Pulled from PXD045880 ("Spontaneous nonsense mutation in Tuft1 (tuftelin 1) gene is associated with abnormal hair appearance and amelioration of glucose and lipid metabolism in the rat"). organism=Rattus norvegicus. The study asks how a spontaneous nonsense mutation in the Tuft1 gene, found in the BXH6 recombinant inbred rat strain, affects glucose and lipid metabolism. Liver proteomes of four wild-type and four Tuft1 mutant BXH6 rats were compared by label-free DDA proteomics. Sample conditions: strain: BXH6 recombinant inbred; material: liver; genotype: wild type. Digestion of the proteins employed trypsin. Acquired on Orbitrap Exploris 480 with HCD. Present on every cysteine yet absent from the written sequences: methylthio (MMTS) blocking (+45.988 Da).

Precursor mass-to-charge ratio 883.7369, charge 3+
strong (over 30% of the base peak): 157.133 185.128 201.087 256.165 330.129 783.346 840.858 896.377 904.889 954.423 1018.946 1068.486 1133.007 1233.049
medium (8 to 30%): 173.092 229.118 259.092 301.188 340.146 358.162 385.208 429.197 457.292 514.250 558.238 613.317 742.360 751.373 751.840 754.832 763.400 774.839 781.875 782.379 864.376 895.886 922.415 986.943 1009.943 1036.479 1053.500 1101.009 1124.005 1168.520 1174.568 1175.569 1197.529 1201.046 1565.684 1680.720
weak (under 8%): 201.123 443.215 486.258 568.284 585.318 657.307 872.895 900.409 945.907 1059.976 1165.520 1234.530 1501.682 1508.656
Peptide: ALAEEVEVQDGPNEDGNM[Oxidation]FMRPGK
Conf.: low, 60%
Competing matches: ALAEEVEVQDGPNEDGNMFM[Oxidation]RPGK, low, 40%
Species: Rattus norvegicus | Neutral mass: 2648.189 Da
Peak assignments (best match): a2+ at 157.133; internal-AE-CO at 173.092; b2+ at 185.128; internal-AE at 201.087; internal-EV-CO at 201.123; internal-EV at 229.118; b3+ at 256.165; internal-EE at 259.092; y3+ at 301.188; internal-AEE at 330.129; internal-EEV at 358.162; b4+ at 385.208; internal-AEEV at 429.197; internal-LAEE at 443.215; y4+ at 457.292; a5+ at 486.258; b5+ at 514.250; b6+ at 613.317; b7+ at 742.360; y13++ at 754.832; y14-NH3++ at 774.839; y14++ at 783.346; y15++ at 840.858; y16-CH4SO++ at 872.895; y16-H2O++ at 895.886; y16-NH3++ at 896.377; y16++ at 904.889; y17-NH3++ at 945.907; y17++ at 954.423; y18-CH4SO++ at 986.943; y18-H2O++ at 1009.943; y18++ at 1018.946; y9-NH3+ at 1036.479; y9+ at 1053.500; y19-NH3++ at 1059.976; y19++ at 1068.486; y20-H2O++ at 1124.005; y20++ at 1133.007; y21-CH4SO++ at 1165.520; y10+ at 1168.520; y21++ at 1197.529; y22-CH4SO++ at 1201.046; y22++ at 1233.049; y14-CH4SO+ at 1501.682; y13+ at 1508.656; y14+ at 1565.684; y15+ at 1680.720